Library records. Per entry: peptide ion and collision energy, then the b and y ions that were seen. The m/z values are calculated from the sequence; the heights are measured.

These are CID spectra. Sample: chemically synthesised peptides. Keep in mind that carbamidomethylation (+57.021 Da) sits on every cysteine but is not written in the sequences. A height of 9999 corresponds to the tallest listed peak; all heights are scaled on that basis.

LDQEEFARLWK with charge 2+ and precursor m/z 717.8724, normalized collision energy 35
m/z 229.118; relInt 225; annotation b2
m/z 333.192; relInt 1461; annotation y2
m/z 357.177; relInt 562; annotation b3
m/z 446.276; relInt 1124; annotation y3
m/z 475.266; relInt 449; annotation y7^2+
m/z 486.219; relInt 1011; annotation b4
m/z 495.238; relInt 787; annotation b8^2+
m/z 539.788; relInt 337; annotation y8^2+
m/z 551.780; relInt 337; annotation b9^2+
m/z 602.377; relInt 2135; annotation y4
m/z 603.817; relInt 9999; annotation y9^2+
m/z 615.262; relInt 674; annotation b5
m/z 644.820; relInt 1686; annotation b10^2+
m/z 661.330; relInt 3371; annotation y10^2+
m/z 673.414; relInt 2247; annotation y5
m/z 762.330; relInt 449; annotation b6
m/z 820.483; relInt 3820; annotation y6
m/z 833.368; relInt 337; annotation b7
m/z 949.525; relInt 3147; annotation y7
m/z 989.469; relInt 2697; annotation b8
m/z 1078.568; relInt 1910; annotation y8
m/z 1102.553; relInt 5058; annotation b9
m/z 1206.627; relInt 225; annotation y9
m/z 1288.632; relInt 4606; annotation b10

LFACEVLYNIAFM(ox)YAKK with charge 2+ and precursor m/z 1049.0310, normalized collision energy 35
m/z 332.197; relInt 300; annotation b3
m/z 346.245; relInt 400; annotation y3
m/z 492.228; relInt 400; annotation b4
m/z 509.308; relInt 1300; annotation y4
m/z 621.270; relInt 800; annotation b5
m/z 656.344; relInt 1800; annotation y5
m/z 689.365; relInt 400; annotation y11^2+
m/z 720.339; relInt 2900; annotation b6
m/z 738.900; relInt 100; annotation y12^2+
m/z 803.412; relInt 3601; annotation y6
m/z 833.423; relInt 2199; annotation b7
m/z 874.449; relInt 6000; annotation y7
m/z 883.436; relInt 3798; annotation y14^2+
m/z 918.955; relInt 4699; annotation y15^2+
m/z 975.978; relInt 200; annotation b16^2+
m/z 987.533; relInt 2500; annotation y8
m/z 992.489; relInt 1000; annotation y16^2+
m/z 996.486; relInt 2099; annotation b8
m/z 1101.576; relInt 7499; annotation y9
m/z 1110.529; relInt 1000; annotation b9
m/z 1223.613; relInt 2800; annotation b10
m/z 1264.639; relInt 9999; annotation y10
m/z 1294.650; relInt 1200; annotation b11
m/z 1377.724; relInt 8300; annotation y11
m/z 1441.718; relInt 600; annotation b12
m/z 1476.792; relInt 2800; annotation y12
m/z 1588.754; relInt 600; annotation b13
m/z 1605.834; relInt 900; annotation y13
m/z 1751.817; relInt 200; annotation b14
m/z 1765.865; relInt 200; annotation y14
m/z 1822.854; relInt 300; annotation b15
m/z 1836.902; relInt 200; annotation y15

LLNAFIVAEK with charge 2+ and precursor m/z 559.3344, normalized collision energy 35
m/z 227.175; relInt 2300; annotation b2
m/z 276.155; relInt 200; annotation y2
m/z 341.218; relInt 900; annotation b3
m/z 347.193; relInt 1600; annotation y3
m/z 412.255; relInt 1600; annotation b4
m/z 446.261; relInt 1899; annotation y4
m/z 502.792; relInt 400; annotation y9^2+
m/z 672.408; relInt 800; annotation b6
m/z 706.413; relInt 3401; annotation y6
m/z 771.476; relInt 600; annotation b7
m/z 777.451; relInt 1899; annotation y7
m/z 842.513; relInt 300; annotation b8
m/z 891.493; relInt 9999; annotation y8
m/z 971.556; relInt 400; annotation b9
m/z 1004.578; relInt 300; annotation y9

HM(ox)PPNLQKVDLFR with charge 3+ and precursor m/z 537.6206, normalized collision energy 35
m/z 175.119; relInt 100; annotation y1
m/z 275.653; relInt 300; annotation y4^2+
m/z 285.102; relInt 1100; annotation b2
m/z 353.671; relInt 400; annotation b6^2+
m/z 389.235; relInt 300; annotation y6^2+
m/z 417.700; relInt 400; annotation b7^2+
m/z 435.271; relInt 900; annotation y3
m/z 481.747; relInt 200; annotation b8^2+
m/z 509.806; relInt 1000; annotation y8^2+
m/z 531.282; relInt 700; annotation b9^2+
m/z 550.298; relInt 800; annotation y4
m/z 588.795; relInt 900; annotation b10^2+
m/z 593.250; relInt 700; annotation b5
m/z 615.354; relInt 300; annotation y10^2+
m/z 649.367; relInt 1500; annotation y5
m/z 663.880; relInt 9999; annotation y11^2+
m/z 706.334; relInt 600; annotation b6
m/z 718.871; relInt 300; annotation b12^2+
m/z 737.398; relInt 1899; annotation y12^2+
m/z 777.462; relInt 800; annotation y6
m/z 834.393; relInt 600; annotation b7

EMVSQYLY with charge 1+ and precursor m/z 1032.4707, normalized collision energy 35
m/z 360.159; relInt 200; annotation b3
m/z 447.191; relInt 100; annotation b4
m/z 458.229; relInt 400; annotation y3
m/z 575.249; relInt 1000; annotation b5
m/z 586.287; relInt 700; annotation y4
m/z 673.319; relInt 900; annotation y5
m/z 738.313; relInt 4399; annotation b6
m/z 772.388; relInt 400; annotation y6
m/z 851.397; relInt 9999; annotation b7

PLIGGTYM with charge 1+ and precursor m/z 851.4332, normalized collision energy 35
m/z 313.122; relInt 944; annotation y2
m/z 324.228; relInt 1698; annotation b3
m/z 381.250; relInt 1510; annotation b4
m/z 414.169; relInt 377; annotation y3
m/z 438.271; relInt 1132; annotation b5
m/z 471.191; relInt 377; annotation y4
m/z 528.212; relInt 1887; annotation y5
m/z 539.319; relInt 4528; annotation b6
m/z 641.296; relInt 9999; annotation y6
m/z 702.382; relInt 7358; annotation b7
m/z 754.380; relInt 1132; annotation y7

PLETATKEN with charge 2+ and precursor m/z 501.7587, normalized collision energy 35
m/z 211.144; relInt 3798; annotation b2
m/z 262.103; relInt 300; annotation y2
m/z 340.187; relInt 3701; annotation b3
m/z 390.198; relInt 1100; annotation y3
m/z 396.690; relInt 200; annotation y7^2+
m/z 435.732; relInt 2099; annotation b8^2+
m/z 441.234; relInt 1400; annotation b4
m/z 453.232; relInt 300; annotation y8^2+
m/z 491.246; relInt 1899; annotation y4
m/z 512.271; relInt 600; annotation b5
m/z 562.283; relInt 2600; annotation y5
m/z 613.319; relInt 800; annotation b6
m/z 663.331; relInt 5898; annotation y6
m/z 741.414; relInt 1100; annotation b7
m/z 792.373; relInt 9999; annotation y7
m/z 870.457; relInt 1200; annotation b8
m/z 905.457; relInt 1400; annotation y8